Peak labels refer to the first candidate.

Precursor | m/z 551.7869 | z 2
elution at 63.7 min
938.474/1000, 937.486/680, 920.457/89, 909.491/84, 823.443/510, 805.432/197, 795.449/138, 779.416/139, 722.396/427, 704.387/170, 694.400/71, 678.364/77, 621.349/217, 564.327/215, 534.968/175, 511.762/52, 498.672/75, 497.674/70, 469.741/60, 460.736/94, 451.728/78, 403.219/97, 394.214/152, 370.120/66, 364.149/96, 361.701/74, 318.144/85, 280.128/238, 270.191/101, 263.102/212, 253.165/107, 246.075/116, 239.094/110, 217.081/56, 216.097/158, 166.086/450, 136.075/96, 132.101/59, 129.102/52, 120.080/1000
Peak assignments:
166.09 y1
280.13 y2
270.19 b2
564.33 b4
621.35 b5
722.40 b6
361.70 b6^2+
823.44 b7
937.49 b8
263.10 y2-NH3
364.15 y3-NH3
253.17 b2-NH3
704.39 b6-H2O
805.43 b7-H2O
403.22 b7-H2O^2+
920.46 b8-NH3
460.74 b8-NH3^2+
694.40 a6
795.45 a7
909.49 a8
216.10 int(TN)
120.08 immonium F
Call: IRFFGTTNF
Confidence in the match: confident
Modified residues: none
Monoisotopic mass: 1101.5607 Da
Error: -1.3 ppm
Intensity explained: 68%
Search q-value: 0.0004
Protein: CAP-Gly domain-containing linker protein 4 (CLIP4, Q8N3C7)
Position in protein: 501-509
Order not fixed by the main ion series: I1-R2

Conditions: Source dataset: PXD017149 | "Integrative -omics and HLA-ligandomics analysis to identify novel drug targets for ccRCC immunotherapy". Species sampled: Homo sapiens. These peptides were analyzed without prior protease digestion. These are HCD spectra acquired on LTQ Orbitrap.